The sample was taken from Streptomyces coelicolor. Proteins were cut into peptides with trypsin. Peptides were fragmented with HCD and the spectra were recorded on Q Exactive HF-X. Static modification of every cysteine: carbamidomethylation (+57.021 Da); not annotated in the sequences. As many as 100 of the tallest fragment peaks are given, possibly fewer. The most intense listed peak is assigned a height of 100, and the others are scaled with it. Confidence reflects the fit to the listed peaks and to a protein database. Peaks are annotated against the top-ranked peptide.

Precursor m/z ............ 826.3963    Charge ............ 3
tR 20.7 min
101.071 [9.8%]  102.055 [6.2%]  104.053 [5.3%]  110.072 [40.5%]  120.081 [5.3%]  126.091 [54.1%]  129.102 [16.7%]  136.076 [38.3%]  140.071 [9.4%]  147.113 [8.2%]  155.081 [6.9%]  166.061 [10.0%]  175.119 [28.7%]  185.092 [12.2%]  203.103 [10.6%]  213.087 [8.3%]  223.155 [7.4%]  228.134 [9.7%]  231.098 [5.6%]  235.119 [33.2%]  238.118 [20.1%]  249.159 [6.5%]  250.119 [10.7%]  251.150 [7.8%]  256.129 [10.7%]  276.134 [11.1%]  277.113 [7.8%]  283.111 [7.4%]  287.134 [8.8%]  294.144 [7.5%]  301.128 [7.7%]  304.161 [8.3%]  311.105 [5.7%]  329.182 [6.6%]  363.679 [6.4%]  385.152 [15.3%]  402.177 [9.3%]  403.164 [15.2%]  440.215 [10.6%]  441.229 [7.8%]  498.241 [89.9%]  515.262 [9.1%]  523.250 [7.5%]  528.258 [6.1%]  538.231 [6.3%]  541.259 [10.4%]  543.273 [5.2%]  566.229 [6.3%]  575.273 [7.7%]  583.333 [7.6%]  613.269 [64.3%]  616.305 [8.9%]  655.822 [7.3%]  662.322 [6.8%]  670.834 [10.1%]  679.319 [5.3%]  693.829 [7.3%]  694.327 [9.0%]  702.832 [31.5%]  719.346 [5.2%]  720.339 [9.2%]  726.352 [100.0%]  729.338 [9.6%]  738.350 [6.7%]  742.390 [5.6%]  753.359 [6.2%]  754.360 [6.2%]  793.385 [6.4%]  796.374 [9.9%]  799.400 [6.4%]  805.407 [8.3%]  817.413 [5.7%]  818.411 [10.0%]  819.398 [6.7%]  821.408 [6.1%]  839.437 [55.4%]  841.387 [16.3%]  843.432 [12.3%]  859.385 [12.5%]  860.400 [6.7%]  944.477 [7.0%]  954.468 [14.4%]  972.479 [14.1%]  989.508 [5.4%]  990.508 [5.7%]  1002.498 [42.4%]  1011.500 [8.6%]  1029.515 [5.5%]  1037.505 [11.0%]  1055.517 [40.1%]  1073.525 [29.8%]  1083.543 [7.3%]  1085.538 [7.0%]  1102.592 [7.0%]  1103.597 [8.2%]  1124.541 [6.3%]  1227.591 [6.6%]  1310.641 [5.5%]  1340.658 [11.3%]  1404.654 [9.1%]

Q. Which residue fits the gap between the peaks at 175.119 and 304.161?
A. Gap of 129.042 observed, consistent with residue mass 129.043 for glutamate (E).

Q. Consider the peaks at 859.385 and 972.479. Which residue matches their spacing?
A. Subtraction gives 113.094, which matches the residue mass of leucine or isoleucine (L/I) (113.084).

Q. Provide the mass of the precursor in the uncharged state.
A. It is 2476.167 Da, since (m/z − 1.00728) × 3 gives that value.

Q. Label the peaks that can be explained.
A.
- y6, 726.352
- y4, 498.241
- y5, 613.269
- y7, 839.437
- imm K(ac)-17, 126.091
- y8, 1002.498
- imm H, 110.072
- b9-18, 1055.517
- imm Y, 136.076
- y12^2+, 702.832
- b9, 1073.525
- y1, 175.119
- internal-TPG-18, 238.118
- b7-18, 841.387
- internal-PGTM(ox), 403.164
- b8-18, 954.468
- b8, 972.479
- b7, 859.385
- y12-64, 1340.658
- internal-TPG, 256.129
- a2, 203.103
- b4-18, 440.215
- b5-18, 541.259
- y12-64^2+, 670.834
- internal-GK(ac), 228.134
- b13-18^2+, 729.338
- internal-TYH, 402.177
- y12, 1404.654
- internal-TYHI, 515.262
- y12-17^2+, 694.327
- y2-17, 287.134
- b2-18, 213.087
- y2, 304.161
- internal-HI, 251.150
- internal-YH, 301.128
- y9^2+, 575.273
- internal-M(ox)Y-28, 283.111
- internal-HI-28, 223.155
- b12-18^2+, 655.822
- y12-18^2+, 693.829
- y9-64, 1085.538
- a8, 944.477
- internal-PG, 155.081
- b13^2+, 738.350
- b11, 1227.591
- internal-TGK(ac), 329.182
- y6^2+, 363.679
- internal-PGTM(ox)Y, 566.229
- y13^2+, 753.359
- a1, 102.055
- b9-18^2+, 528.258
- internal-M(ox)Y, 311.105
- b2, 231.098
- b12-18, 1310.641
- imm M, 104.053
- y9-64^2+, 543.273

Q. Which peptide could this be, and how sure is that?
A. ETGK(ac)TYHITPGTM(ox)YLLDGHER (0.99)

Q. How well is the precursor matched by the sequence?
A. The calculated m/z is 826.3970, so the error is -0.9 ppm.

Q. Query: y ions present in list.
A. y1, y2, y4, y5, y6, y7, y8, y9, y12 and y13.